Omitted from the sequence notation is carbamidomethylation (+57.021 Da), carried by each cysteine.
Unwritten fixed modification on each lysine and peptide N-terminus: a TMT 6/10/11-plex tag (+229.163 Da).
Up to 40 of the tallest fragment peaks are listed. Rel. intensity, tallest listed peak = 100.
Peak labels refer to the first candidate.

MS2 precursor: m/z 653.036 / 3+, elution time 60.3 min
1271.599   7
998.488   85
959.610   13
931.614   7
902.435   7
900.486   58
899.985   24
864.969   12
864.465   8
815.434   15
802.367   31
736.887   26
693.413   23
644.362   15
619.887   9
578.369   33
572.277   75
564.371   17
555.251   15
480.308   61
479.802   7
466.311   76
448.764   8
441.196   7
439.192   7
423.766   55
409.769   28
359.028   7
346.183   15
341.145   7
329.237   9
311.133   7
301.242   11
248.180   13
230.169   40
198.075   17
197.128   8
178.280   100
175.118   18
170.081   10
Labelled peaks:
  998.488 y9
  572.277 y5
  480.308 b4++
  423.766 b3++
  230.169 tag ion
  578.369 b6++
  802.367 y7
  693.413 b8++
  175.118 y1
  346.183 y3
  555.251 y5-NH3
  959.610 b4
  301.242 a1
  329.237 b1
  619.887 b7-H2O++
  197.128 internal PV
  1271.599 y11
  341.145 internal PEN
  931.614 a4
Matches:
1) VKCLPVTEPENGR [confident]
PTMs: only the fixed ones | Calculated mass: 1956.0868 Da | Explained intensity: 53% | Protein match: Complement factor H (CFH, A0A8C0S2A6) | Position in protein: 144-156 | Observed mass: 1956.086 Da | Peptide ends: one end was not made by the enzyme

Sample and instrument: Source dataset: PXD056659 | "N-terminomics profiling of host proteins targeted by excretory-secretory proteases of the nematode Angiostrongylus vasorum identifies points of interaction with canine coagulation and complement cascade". Species listed for the study: Canis lupus familiaris and Angiostrongylus vasorum. Protease for the digest: trypsin. The spectra come from Orbitrap Fusion Lumos, and fragmentation was by HCD.